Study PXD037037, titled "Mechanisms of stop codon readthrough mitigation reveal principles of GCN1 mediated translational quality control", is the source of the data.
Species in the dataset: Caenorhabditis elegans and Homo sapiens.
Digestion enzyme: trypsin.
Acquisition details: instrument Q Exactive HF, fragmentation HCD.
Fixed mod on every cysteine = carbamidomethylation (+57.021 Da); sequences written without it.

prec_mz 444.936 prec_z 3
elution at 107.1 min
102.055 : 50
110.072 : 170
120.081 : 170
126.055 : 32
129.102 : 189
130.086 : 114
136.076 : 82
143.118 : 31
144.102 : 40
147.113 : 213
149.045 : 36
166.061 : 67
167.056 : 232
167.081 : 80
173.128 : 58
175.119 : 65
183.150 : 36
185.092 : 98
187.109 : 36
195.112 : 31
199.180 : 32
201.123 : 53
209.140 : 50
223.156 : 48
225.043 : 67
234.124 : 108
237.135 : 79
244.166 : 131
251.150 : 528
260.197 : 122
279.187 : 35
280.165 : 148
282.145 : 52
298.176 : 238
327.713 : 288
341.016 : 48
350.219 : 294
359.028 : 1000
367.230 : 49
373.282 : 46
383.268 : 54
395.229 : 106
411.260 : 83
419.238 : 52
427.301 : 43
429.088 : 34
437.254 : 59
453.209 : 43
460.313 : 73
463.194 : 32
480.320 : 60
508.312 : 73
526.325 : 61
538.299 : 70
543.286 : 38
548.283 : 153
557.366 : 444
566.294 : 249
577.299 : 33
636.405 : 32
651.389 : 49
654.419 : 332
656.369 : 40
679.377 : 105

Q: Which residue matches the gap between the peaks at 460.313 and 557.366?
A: The residue matching the gap of 97.053 is proline (P), residue mass 97.053.

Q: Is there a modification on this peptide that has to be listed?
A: Modifications to report: none.

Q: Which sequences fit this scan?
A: LHVSELPPSLLK
Certainty: firm, 99%
Alternatives: n/a

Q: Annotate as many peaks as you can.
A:
  102.055 immonium E
  110.072 immonium H
  129.102 y1-H2O
  130.086 y1-NH3
  147.113 y1
  167.081 internal PS-H2O
  173.128 internal SL-CO
  185.092 internal PS
  187.109 internal VS
  195.112 internal PP
  201.123 internal SL
  209.140 internal HV-CO
  223.156 a2
  237.135 internal HV
  251.150 b2
  260.197 y2
  279.187 y5++
  280.165 internal PSL-H2O
  282.145 internal PPS
  298.176 internal PSL
  327.713 y6++
  350.219 b3
  373.282 y3
  395.229 internal LPPS
  411.260 internal PSLL
  419.238 b4-H2O
  437.254 b4
  453.209 internal HVSE
  460.313 y4
  508.312 internal PPSLL
  538.299 a5
  548.283 b5-H2O
  557.366 y5
  566.294 b5
  636.405 y6-H2O
  654.419 y6
  679.377 b6